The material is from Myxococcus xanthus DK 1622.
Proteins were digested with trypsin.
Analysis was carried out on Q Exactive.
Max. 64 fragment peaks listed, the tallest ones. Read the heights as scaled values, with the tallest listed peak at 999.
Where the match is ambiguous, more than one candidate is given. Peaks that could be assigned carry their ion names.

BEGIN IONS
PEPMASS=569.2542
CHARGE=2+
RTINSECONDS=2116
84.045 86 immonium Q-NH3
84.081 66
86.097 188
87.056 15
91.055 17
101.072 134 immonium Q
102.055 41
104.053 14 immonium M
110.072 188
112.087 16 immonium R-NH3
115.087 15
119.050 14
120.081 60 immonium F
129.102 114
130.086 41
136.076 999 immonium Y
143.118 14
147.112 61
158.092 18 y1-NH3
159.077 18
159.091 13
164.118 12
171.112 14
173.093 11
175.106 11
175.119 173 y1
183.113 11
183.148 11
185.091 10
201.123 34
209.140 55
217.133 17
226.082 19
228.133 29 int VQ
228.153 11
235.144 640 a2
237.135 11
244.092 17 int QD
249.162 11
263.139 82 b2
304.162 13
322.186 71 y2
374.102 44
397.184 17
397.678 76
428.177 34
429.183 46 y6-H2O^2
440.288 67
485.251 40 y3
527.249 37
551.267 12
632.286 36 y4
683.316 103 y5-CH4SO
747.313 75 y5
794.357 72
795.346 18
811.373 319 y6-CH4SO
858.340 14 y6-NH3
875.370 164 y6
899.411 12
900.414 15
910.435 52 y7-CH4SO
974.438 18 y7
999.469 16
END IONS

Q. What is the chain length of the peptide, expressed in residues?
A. 8 residues in total.

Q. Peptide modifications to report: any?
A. The answer is yes: oxidation on M5.

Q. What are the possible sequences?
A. YVQDM(ox)YFR
ID confidence: high

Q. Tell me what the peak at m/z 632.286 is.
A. The peak at m/z 632.286 is the ion y4, which here means the last 4 residues (MYFR), charge 1+.